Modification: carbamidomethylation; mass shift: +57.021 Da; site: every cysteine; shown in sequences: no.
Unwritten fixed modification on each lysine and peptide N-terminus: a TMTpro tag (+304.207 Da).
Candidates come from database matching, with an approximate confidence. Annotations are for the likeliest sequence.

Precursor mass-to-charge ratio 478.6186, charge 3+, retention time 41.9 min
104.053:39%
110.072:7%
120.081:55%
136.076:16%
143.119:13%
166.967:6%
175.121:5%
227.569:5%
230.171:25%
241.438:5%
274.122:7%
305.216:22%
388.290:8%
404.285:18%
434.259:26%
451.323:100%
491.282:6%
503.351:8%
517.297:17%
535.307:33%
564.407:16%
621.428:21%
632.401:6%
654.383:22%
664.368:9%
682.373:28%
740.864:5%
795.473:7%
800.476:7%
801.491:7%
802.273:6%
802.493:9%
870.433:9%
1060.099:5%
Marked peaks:
m/z 451.323: y1+
m/z 564.407: y2+
m/z 621.428: y3+
m/z 434.259: b1+
m/z 535.307: b2+
m/z 682.373: b3+
m/z 870.433: b5+
m/z 517.297: b2-H2O+
m/z 664.368: b3-H2O+
m/z 654.383: a3+
m/z 104.053: imm(M)
m/z 120.081: imm(F)
m/z 305.216: intact tag
First choice: ETFMGLK - high
Modified residues: only the fixed ones
Theoretical neutral mass: 1432.8245 Da
Precursor mass error: +6.6 ppm
Intensity explained: 69%
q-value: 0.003
Protein's organism: Mus musculus
Measured neutral mass: 1432.834 Da

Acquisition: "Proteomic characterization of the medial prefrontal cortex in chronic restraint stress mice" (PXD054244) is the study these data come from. The sample is from Mus musculus. Digest: trypsin. These spectra were measured on Orbitrap Fusion Lumos.